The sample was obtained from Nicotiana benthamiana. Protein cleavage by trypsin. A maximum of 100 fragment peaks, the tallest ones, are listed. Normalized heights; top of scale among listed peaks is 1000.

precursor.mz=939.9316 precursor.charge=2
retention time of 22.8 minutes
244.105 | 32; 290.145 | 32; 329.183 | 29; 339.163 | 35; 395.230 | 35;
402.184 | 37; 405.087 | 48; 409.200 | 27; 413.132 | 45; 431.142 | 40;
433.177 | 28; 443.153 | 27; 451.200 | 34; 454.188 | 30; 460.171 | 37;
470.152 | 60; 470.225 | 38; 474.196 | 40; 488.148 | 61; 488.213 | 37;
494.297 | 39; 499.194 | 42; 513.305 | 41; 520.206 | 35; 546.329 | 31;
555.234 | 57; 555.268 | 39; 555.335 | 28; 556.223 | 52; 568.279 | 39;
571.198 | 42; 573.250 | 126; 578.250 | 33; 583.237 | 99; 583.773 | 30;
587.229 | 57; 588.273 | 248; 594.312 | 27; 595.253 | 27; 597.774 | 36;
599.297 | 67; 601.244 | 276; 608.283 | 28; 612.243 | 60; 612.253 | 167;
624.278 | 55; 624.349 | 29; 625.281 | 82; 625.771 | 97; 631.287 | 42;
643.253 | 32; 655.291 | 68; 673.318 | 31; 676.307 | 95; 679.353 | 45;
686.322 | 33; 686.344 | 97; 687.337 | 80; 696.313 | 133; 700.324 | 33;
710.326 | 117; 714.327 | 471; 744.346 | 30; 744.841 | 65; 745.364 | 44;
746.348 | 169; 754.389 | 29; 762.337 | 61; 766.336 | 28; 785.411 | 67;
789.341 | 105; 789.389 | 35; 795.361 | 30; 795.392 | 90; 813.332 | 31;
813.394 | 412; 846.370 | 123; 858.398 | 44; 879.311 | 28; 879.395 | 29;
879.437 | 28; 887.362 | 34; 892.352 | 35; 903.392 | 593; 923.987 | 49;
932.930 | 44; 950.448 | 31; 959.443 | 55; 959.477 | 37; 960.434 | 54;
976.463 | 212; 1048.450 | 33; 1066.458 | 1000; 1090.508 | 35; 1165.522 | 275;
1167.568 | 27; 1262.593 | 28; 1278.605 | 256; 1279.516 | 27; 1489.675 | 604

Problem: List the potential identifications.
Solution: DGQ(deam)EGLLVYGGNSPSNDR (95%)

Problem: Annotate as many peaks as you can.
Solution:
290.145,y2
588.273,y5
789.341,y7
846.370,y8
903.392,y9
1066.458,y10
1165.522,y11
1278.605,y12
789.389,y15++
431.142,b4
601.244,b6
714.327,b7
813.394,b8
976.463,b9
1090.508,b11
474.196,y4-NH3
1048.450,y10-H2O
631.287,y12-NH3++
687.337,y13-H2O++
413.132,b4-H2O
470.152,b5-H2O
583.237,b6-H2O
696.313,b7-H2O
795.392,b8-H2O
959.443,b9-NH3
573.250,a6

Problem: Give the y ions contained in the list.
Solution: y2, y5, y7, y8, y9, y10, y11, y12 and y15.

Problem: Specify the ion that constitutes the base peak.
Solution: The signal at m/z 1066.458 is annotated y10: the last 10 residues (YGGNSPSNDR), charge 1+.